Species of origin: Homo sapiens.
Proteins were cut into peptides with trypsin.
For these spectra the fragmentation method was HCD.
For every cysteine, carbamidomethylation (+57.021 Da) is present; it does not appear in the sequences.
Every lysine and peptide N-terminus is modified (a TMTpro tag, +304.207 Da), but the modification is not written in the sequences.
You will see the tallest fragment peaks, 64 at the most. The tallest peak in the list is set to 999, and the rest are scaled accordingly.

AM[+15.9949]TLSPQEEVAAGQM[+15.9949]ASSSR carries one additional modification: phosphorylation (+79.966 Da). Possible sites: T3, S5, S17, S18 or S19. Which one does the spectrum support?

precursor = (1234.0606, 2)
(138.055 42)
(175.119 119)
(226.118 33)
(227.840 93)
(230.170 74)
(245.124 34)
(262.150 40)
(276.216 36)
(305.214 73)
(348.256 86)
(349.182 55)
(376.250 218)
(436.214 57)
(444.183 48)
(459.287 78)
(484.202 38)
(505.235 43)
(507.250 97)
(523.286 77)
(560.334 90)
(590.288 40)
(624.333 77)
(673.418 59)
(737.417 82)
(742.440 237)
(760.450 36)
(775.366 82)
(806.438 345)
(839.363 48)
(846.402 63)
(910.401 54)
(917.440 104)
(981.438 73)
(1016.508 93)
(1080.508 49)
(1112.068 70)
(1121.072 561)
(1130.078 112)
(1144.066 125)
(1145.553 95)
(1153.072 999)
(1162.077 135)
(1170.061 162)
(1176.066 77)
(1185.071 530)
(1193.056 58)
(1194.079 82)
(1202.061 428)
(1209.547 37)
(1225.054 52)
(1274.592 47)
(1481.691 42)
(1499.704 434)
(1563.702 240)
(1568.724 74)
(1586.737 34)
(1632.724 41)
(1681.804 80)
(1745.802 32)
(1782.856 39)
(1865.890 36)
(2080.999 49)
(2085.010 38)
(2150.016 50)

There is a fit between b(3) at 624.333 and b(4) at 737.417 and S5, and none between b(3) at 624.333 and b(4) at 737.417 and T3. y(5) at 507.250, y(10) at 981.438 and y(15) at 1563.702 can be explained by S5 but not by S17. S5 accounts for y(5) at 507.250, y(10) at 981.438 and y(15) at 1563.702, which S18 cannot do. The peptide is AM[+15.9949]TLS[+79.9663]PQEEVAAGQM[+15.9949]ASSSR; the site is S5.

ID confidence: 0.99
Peak assignments: precursor-98(2+) at 1185.071 | y(15)-64 at 1499.704 | precursor-64(2+) at 1202.061 | b(5)-98 at 806.438 | y(15) at 1563.702 | b(1) at 376.250 | y(1) at 175.119 | y(10)-64 at 917.440 | y(5) at 507.250 | y(12)-64 at 1145.553 | y(11)-64 at 1016.508 | b(3)-64 at 560.334 | a(1) at 348.256 | b(4) at 737.417 | y(8)-64 at 775.366 | b(2)-64 at 459.287 | b(2) at 523.286 | b(3) at 624.333 | y(10) at 981.438 | cleaved tag at 305.214 | y(9)-64 at 846.402 | b(4)-64 at 673.418 | y(4) at 436.214 | y(3) at 349.182 | y(9) at 910.401 | precursor-18(2+) at 1225.054 | y(11) at 1080.508 | y(8) at 839.363 | y(13)-64 at 1274.592 | y(16)-98 at 1632.724 | y(6)-64 at 590.288 | y(2) at 262.150 | int PQEE at 484.202 | y(12) at 1209.547 | y(2)-17 at 245.124 | y(17)-98 at 1745.802